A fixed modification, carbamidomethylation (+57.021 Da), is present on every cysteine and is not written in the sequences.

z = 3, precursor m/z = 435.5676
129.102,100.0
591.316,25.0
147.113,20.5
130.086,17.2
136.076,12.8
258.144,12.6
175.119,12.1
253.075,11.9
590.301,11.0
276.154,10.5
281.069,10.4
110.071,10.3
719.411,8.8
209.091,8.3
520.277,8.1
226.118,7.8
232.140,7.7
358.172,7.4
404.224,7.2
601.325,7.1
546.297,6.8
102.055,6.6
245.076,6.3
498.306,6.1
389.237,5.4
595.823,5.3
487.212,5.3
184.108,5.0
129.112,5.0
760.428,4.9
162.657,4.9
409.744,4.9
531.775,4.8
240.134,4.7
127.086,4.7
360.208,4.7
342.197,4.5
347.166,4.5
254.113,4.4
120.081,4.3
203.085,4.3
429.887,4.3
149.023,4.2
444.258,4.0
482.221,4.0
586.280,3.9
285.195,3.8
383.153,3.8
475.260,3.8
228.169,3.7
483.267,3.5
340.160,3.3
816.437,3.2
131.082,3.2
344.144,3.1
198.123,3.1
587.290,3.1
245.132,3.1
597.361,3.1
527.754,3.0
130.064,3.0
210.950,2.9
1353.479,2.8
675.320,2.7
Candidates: {"NKDEVKAMIEK": "very high"}
Modifications: none; Elemental formula: C55H97N15O19S; Theoretical neutral mass: 1303.6806 Da; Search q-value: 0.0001
Peak annotations: immonium E 102.055, y1-H2O+ 129.102, y1-NH3+ 130.086, y1+ 147.113, b2-NH3+ 226.118, y2-H2O+ 258.144, y2+ 276.154, b3-H2O+ 340.160, int(DEV) 344.144, b3+ 358.172, y6++ 360.208, y3+ 389.237, y7++ 409.744, p-NH3+++ 429.887, int(KAMI) 444.258, b4+ 487.212, y4+ 520.277, y9++ 531.775, b5+ 586.280, y5+ 591.316, y10++ 595.823, y6+ 719.411

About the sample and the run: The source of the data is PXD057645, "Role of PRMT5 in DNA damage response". The sample was taken from Homo sapiens. Protein digestion was performed with trypsin. The peptide ions were fragmented by HCD; the mass spectrometer was Orbitrap Exploris 240.